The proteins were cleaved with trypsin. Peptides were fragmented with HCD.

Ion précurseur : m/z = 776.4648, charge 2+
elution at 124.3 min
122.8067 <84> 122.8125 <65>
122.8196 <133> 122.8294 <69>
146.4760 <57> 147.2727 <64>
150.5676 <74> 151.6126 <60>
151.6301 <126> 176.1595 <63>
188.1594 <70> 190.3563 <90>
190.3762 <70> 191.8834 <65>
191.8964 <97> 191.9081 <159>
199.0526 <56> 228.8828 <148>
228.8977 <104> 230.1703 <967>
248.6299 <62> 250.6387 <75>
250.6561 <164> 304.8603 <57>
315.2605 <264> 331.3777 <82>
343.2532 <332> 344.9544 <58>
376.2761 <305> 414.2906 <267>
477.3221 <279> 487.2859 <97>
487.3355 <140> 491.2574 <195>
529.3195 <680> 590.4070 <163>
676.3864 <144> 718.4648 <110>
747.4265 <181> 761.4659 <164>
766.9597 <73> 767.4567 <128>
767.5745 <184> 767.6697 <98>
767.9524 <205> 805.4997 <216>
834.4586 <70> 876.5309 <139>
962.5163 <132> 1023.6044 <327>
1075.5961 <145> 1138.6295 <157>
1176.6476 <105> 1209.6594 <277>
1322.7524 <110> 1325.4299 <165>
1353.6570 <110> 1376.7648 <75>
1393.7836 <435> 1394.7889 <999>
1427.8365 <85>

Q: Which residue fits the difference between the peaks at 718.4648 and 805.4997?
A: The spacing comes out at 87.0349. That corresponds to serine (S), residue mass 87.0320.

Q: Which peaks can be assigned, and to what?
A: 230.1703 (tag ion) | 529.3195 (b3) | 343.2532 (b1) | 1023.6044 (y7) | 376.2761 (y1) | 477.3221 (y2) | 1209.6594 (y9) | 414.2906 (b2) | 315.2605 (a1) | 805.4997 (y5) | 767.9524 (parent-NH3++) | 747.4265 (b5) | 590.4070 (y3) | 1138.6295 (y8) | 1075.5961 (b8) | 676.3864 (b4) | 876.5309 (y6) | 962.5163 (b7) | 767.4567 (parent-H2O++) | 718.4648 (y4) | 1176.6476 (b9) | 834.4586 (b6)

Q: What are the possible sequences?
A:
#1 (+229.16)-IADFASQLTK(+229.16) (prob. 0.99)